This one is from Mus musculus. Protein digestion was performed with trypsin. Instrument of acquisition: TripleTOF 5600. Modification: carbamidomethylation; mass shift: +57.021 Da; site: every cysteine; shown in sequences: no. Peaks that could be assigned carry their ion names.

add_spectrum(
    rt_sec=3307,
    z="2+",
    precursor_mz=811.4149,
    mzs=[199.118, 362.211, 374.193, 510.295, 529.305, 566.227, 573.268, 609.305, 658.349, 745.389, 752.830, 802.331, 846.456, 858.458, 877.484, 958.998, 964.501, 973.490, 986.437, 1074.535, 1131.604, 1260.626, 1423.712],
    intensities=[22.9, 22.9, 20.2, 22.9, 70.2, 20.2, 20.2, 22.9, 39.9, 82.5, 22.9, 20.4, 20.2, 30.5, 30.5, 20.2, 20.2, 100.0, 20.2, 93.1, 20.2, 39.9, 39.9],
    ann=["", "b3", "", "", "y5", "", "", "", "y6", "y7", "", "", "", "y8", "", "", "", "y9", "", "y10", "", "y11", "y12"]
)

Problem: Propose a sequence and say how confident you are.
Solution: VVYWTDISEPSIGR
Estimated probability: 0.99
Runners-up: none